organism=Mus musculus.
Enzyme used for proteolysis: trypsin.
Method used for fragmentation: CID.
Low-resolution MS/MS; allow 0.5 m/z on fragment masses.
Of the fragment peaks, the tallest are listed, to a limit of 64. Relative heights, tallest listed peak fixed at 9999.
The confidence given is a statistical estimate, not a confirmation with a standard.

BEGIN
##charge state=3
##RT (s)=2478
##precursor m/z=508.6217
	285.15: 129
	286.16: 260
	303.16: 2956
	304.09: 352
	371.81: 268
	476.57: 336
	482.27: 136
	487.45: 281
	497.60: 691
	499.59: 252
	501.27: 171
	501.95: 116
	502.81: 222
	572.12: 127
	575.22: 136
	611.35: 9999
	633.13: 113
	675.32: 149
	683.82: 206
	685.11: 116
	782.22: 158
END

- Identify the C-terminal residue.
  Arginine (R)

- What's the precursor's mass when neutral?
  The expression (m/z − 1.00728) × 3 evaluates to 1522.843 Da.

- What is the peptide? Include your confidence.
  (+229.16)-NLREPIGPDQR
Conf.: very high
Also possible: nothing close

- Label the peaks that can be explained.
  b9^2 at 611.35; y2 at 303.16; b6^2 at 476.57; b4^2 at 371.81; p-H2O^3 at 502.81; y5 at 572.12

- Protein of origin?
  B-cell CLL/lymphoma 9 protein (Bcl9, Q9D219), residues 798 to 808.

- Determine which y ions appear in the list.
  y2 and y5.

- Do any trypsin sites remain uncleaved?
  Missed after R3; count 1.